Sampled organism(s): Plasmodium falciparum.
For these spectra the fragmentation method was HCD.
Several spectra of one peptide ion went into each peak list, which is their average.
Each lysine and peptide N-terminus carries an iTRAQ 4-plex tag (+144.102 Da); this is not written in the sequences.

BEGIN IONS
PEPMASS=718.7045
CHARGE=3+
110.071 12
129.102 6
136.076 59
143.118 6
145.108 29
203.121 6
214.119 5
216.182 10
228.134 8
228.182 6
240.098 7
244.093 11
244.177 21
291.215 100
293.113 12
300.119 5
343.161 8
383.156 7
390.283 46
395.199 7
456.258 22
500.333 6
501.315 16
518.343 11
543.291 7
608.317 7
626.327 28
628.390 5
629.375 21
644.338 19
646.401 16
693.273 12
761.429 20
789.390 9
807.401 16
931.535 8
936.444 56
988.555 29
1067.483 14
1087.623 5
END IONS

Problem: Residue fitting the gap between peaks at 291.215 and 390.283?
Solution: Observed 99.068, residue mass 99.068, matched to valine (V).

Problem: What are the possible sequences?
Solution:
1) VPDSTYEMVGGLDQQVK | 99%

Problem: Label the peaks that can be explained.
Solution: imm(Y) at 136.076, cleaved tag at 145.108, internal VGG at 214.119, a1 at 216.182, internal QV at 228.134, internal DQ at 244.093, b1 at 244.177, y1 at 291.215, internal YE at 293.113, internal PDS at 300.119, internal GGLD at 343.161, y2 at 390.283, b3 at 456.258, y3-H2O at 500.333, y3-NH3 at 501.315, y3 at 518.343, b4 at 543.291, b5-H2O at 626.327, y4-H2O at 628.390, y4-NH3 at 629.375, b5 at 644.338, y4 at 646.401, internal PDSTYE at 693.273, y5 at 761.429, b6-H2O at 789.390, b6 at 807.401, y7 at 931.535, b7 at 936.444, y8 at 988.555, b8 at 1067.483, y9 at 1087.623